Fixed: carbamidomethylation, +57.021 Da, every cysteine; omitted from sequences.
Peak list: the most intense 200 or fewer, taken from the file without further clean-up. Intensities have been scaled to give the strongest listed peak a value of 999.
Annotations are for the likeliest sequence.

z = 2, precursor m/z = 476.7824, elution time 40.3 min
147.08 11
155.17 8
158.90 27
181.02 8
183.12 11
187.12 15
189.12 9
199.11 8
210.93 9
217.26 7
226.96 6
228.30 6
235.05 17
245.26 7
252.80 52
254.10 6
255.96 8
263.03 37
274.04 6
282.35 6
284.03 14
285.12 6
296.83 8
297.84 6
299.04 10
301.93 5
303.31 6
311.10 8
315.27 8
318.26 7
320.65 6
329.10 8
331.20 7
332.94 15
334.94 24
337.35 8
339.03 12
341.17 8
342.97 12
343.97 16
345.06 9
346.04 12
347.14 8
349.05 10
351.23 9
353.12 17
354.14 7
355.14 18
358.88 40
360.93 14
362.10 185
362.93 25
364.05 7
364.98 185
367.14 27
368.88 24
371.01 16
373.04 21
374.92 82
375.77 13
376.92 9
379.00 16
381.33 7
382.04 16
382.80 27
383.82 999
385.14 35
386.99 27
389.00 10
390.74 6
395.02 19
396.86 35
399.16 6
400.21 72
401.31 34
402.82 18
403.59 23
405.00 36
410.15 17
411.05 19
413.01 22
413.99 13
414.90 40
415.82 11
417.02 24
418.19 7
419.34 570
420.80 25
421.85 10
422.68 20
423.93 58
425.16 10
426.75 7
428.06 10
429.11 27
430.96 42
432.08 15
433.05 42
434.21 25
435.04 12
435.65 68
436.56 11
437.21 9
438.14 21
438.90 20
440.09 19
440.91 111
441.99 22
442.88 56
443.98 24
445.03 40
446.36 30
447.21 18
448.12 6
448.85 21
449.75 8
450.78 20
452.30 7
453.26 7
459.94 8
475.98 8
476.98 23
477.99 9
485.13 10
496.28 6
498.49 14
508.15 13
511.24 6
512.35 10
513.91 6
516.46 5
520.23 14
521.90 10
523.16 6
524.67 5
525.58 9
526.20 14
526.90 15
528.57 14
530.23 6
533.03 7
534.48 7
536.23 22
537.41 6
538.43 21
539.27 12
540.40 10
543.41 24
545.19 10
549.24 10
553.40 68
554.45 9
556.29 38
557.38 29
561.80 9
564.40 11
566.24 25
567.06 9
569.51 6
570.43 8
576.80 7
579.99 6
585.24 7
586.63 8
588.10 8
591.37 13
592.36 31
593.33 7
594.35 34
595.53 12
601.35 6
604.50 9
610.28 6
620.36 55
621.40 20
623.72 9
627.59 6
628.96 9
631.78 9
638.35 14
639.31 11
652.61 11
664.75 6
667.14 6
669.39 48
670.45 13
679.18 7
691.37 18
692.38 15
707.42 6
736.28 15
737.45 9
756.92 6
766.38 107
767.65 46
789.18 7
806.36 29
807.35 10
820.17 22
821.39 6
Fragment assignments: 400.21: y4, 556.29: y5 +R, 669.39: y6 +I, 766.38: y7 +P, 383.82: y7²⁺, 419.34: y8²⁺ +A, 553.40: b5, 806.36: b8 +PGV, 536.23: b5-NH3, 537.41: b5-NH3 iso1, 554.45: b5 iso1, 670.45: y6 iso1, 807.35: b8 iso1
Possible peptides: {"DAPIRPGVK": "99%"}
PTMs: none
Calculated mass: 951.5502 Da
Matched intensity: 37%
Bonds covered: 6 of 8
Protein match: Phospho-2-dehydro-3-deoxyheptonate aldolase, tyrosine-inhibited (aro4, Q9UT09)
Location: 324-332
Observed mass: 951.550 Da

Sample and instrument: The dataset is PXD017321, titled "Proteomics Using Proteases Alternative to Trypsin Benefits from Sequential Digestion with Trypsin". Sampled organism(s): Schizosaccharomyces pombe OY26. The sample: strain: oy26; material: whole cell lysate; extract: in-gel digest with AspN. The digesting enzyme was Asp-N. MS/MS on LTQ Orbitrap Elite, fragmentation by CID. Fragment tolerance: 0.5 m/z.